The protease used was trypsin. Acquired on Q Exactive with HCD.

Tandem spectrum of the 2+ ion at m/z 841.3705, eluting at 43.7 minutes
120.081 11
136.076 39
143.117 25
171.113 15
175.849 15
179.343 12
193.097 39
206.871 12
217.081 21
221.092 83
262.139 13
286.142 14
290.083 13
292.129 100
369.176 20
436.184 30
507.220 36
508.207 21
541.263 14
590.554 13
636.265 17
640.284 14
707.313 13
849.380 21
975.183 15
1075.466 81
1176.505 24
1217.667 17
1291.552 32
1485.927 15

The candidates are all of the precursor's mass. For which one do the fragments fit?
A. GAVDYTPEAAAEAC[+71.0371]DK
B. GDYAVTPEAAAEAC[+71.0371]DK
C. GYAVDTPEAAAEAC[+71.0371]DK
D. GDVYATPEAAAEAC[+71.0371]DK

C, i.e. GYAVDTPEAAAEAC[+71.0371]DK.

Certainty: 90%
Fragment ions:
136.076	immonium Y
143.117	internal-AV-CO
171.113	internal-AV
193.097	a2
217.081	internal-DT
221.092	b2
262.139	y2
286.142	internal-AVD
292.129	b3
369.176	internal-PEAA
436.184	y3
507.220	y4
636.265	y5
707.313	y6
849.380	y8
1075.466	y10
1176.505	y11
1291.552	y12